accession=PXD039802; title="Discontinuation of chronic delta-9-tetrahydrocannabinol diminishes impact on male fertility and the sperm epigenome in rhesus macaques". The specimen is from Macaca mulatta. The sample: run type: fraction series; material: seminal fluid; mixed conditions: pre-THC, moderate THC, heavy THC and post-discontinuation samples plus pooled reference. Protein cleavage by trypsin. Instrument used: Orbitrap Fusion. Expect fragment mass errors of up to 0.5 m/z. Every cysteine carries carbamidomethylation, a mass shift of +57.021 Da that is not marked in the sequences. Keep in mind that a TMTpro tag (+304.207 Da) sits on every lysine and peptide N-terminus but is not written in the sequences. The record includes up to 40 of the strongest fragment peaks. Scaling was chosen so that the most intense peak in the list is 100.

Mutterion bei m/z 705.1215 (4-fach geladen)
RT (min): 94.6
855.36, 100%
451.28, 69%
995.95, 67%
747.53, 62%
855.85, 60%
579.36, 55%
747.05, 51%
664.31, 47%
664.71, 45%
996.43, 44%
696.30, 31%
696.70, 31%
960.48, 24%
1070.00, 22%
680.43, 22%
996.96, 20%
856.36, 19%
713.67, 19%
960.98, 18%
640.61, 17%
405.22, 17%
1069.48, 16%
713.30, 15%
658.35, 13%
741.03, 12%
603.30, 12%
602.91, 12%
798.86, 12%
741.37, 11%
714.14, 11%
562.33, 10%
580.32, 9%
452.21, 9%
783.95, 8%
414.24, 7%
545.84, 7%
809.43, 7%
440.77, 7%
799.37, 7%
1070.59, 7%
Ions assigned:
  451.28 y1
  579.36 y2
  680.43 y3
  414.24 y4^2+
  747.53 y17^3+
  798.86 b12^2+
  855.36 b13^2+
  960.48 b15^2+
  995.95 b16^2+
  1070.00 b17^2+
  562.33 y2-NH3
  809.43 y4-H2O
  452.21 y1 M+1
  580.32 y2 M+1
Ranking:
  GDTFSCMVGHEALPLAFTQK, strong
Matched intensity: 46%
Backbone bonds with an ion: 8 of 19
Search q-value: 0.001
Precursor neutral mass: 2816.457 Da
Stretches of unproven order: G1-T3, F4-A12, P14-L15